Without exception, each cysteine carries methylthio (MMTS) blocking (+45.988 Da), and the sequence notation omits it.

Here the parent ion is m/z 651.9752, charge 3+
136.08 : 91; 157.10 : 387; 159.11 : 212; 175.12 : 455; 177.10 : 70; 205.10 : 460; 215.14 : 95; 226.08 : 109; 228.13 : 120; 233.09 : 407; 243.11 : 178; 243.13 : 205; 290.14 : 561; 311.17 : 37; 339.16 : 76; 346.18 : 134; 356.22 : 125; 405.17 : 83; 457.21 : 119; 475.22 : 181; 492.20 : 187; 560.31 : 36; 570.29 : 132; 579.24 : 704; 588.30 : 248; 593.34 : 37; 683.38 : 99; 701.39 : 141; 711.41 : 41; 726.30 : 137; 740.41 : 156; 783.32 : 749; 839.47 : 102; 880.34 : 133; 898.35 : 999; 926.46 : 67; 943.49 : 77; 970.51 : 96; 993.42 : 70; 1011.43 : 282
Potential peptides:
  TMLELLNQLDGFSSDDR 0.90
Modified residues: none
Mass error: -5.7 ppm
Share of listed intensity explained: 82%
Cleavages seen: 14 of 16
From protein: 26S proteasome regulatory subunit 6A (RPT5, P33297)
Neutral mass: 1952.904 Da
Order taken from the database: T1-M2, N7-Q8
Ion assignments: y1 175.12; a2 205.10; internal-LE-28 215.14; internal-LN 228.13; b2 233.09; internal-NQ 243.11; internal-LE 243.13; y2 290.14; b3 346.18; y3 405.17; b4-18 457.21; b4 475.22; y4 492.20; a5 560.31; b5-18 570.29; y5 579.24; b5 588.30; b6-18 683.38; b6 701.39; y6 726.30; y7 783.32; y8-18 880.34; y8 898.35; b8-17 926.46; b8 943.49; y9-18 993.42; y9 1011.43

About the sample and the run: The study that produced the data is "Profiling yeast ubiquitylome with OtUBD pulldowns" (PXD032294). The sample was sourced from Saccharomyces cerevisiae. Cleavage enzyme: trypsin. Tandem mass spectra were obtained on Q Exactive.